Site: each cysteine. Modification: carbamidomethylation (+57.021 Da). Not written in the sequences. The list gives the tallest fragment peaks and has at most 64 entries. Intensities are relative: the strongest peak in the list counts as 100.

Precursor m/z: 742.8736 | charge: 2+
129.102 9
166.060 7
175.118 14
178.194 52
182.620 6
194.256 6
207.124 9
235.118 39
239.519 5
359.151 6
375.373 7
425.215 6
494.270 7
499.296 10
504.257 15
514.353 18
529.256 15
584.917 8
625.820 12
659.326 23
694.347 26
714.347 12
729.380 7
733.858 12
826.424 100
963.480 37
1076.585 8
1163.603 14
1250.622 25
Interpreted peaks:
  175.12 y(1)
  207.12 a(2)
  235.12 b(2)
  425.22 HSSL internal
  504.26 b(5)-H2O
  529.26 y(4)
  625.82 y(11)^2
  659.33 b(6)
  694.35 y(12)^2
  729.38 y(6)
  733.86 prec-H2O^2
  826.42 y(7)
  963.48 y(8)
  1076.59 y(9)
  1163.60 y(10)
  1250.62 y(11)
Suggested sequence: PHSSLHPSIPCPR
Chance of being right: 99%
Mods: only the fixed ones
Theoretical neutral mass: 1483.7354 Da
Precursor error: -1.9 ppm
Share of listed intensity explained: 70%
Source protein: Stimulator of interferon genes protein (STING1, Q86WV6)
Residues: 2-14
Order not fixed by the main ion series: S8-I9, P10-P12

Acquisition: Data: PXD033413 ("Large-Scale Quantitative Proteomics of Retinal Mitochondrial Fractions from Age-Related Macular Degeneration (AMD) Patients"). The sample originates from Homo sapiens. Sample conditions: material: retinal pigment epithelium, organelle-enriched fraction; clinical group: early AMD (Minnesota Grading System stage 2). The peptides come from proteins digested with trypsin. Spectrometer: Orbitrap Fusion Lumos.